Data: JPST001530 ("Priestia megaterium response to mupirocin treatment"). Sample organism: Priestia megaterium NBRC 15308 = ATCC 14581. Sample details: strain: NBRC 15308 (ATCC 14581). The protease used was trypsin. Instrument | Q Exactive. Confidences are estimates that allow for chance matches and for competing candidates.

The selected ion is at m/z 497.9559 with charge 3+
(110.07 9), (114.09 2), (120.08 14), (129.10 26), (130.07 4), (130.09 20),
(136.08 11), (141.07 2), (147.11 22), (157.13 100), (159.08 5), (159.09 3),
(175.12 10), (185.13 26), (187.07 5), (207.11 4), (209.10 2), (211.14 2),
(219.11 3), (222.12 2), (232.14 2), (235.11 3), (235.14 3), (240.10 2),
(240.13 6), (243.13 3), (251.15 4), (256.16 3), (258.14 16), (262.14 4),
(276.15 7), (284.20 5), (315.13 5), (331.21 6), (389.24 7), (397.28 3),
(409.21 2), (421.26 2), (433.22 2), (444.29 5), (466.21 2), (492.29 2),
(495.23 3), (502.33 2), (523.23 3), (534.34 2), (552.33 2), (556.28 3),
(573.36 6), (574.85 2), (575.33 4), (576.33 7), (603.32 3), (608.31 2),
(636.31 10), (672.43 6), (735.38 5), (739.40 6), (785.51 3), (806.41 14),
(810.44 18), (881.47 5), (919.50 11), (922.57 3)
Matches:
#1 AIGEQAHLVAIIEK	99%
Mods: none; Intensity explained: 61%; Bond coverage: 9 of 13; Protein match: Methyl-accepting chemotaxis (MCP) signaling domain protein (BG04_807, A0A0B6AR98); Taxon: Priestia megaterium; Order not shown by the fragments: A1-I2, G3-A6
Annotated peaks:
110.07,imm(H)
129.10,y1-H2O
130.09,y1-NH3
147.11,y1
157.13,a2
159.08,int. GE-CO
185.13,b2
187.07,int. GE
209.10,int. AH
243.13,int. IE
251.15,int. HL
258.14,y2-H2O
276.15,y2
284.20,int. LVA
315.13,int. GEQ
389.24,y3
397.28,int. LVAI
421.26,int. AHLV
502.33,y4
552.33,y10-H2O++
573.36,y5
672.43,y6
785.51,y7
919.50,b9
922.57,y8
Another precursor seems to contribute: LAAYMIGVR (2+), giving y1 175.12, b3 256.16, y3 331.21, y4 444.29, y5 575.33